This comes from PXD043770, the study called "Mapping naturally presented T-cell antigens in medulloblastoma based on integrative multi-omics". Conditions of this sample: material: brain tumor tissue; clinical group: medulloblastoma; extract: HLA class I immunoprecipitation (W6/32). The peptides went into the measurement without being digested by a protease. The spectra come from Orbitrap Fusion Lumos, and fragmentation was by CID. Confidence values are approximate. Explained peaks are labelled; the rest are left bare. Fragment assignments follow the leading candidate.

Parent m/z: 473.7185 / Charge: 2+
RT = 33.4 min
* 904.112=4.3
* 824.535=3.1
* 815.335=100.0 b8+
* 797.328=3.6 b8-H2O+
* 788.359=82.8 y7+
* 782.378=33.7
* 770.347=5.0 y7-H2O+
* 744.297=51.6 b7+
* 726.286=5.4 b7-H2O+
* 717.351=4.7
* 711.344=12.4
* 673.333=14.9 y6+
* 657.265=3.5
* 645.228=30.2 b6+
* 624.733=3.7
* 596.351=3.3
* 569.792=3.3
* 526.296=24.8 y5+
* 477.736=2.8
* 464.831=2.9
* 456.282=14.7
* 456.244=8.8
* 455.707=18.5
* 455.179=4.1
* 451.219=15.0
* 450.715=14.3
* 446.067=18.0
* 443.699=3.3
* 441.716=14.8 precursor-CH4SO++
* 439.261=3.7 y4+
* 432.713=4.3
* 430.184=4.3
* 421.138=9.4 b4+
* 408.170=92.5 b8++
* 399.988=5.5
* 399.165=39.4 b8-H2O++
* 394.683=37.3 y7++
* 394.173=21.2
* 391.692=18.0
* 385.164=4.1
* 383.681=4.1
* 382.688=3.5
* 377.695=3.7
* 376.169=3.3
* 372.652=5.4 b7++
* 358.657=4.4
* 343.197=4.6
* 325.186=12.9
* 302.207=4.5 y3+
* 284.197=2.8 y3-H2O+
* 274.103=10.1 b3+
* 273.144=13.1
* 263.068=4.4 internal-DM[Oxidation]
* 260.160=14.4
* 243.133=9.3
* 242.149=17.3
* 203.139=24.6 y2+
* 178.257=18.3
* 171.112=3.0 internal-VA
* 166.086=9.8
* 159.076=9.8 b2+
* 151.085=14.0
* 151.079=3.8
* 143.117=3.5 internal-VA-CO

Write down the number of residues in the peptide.
Number of residues: 9.

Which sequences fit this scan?
SADM[Oxidation]SHVAL
ID confidence: 99%

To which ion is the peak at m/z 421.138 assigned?
Peak m/z 421.138 -> b4+: the first 4 residues (SADM), charge 1+.

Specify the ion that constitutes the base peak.
m/z 815.335 represents b8+, namely the first 8 residues (SADMSHVA), charge 1+.

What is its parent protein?
Coatomer subunit alpha (COPA, P53621), residues 497 to 505.